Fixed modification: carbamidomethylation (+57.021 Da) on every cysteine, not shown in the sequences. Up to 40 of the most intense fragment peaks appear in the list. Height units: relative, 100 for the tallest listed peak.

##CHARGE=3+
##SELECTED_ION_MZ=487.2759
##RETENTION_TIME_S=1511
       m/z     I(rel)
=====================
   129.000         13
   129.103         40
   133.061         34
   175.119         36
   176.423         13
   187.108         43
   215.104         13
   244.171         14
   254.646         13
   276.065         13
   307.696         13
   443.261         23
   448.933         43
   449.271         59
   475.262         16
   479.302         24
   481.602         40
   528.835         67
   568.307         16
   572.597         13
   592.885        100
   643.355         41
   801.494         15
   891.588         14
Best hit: DCKVRSQVALKR, very strong
Theoretical neutral mass: 1458.8089 Da | Matched intensity: 63% | Bond coverage: 7 of 11 | Species: Trichoplusia ni | Termini: one end was not made by the enzyme | Order not shown by the fragments: S6-V8, A9-K11
Explained peaks:
175.119	y1
244.171	y4^2
801.494	y7
479.302	y8^2
528.835	y9^2
592.885	y10^2
448.933	y11^3
276.065	b2
643.355	b11^2
481.602	precursor-NH3^3
449.271	y11^3 iso1

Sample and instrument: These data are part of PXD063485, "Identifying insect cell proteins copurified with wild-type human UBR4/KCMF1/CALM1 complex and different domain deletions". Material from Trichoplusia ni was analysed. The sample: strain: High Five cells; material: purified recombinant human UBR4/KCMF1/CALM1 complex with copurified insect proteins; extract: HisTrap affinity and size-exclusion purification. Proteolysis was carried out with Asp-N. Acquisition: HCD on Orbitrap Exploris 480.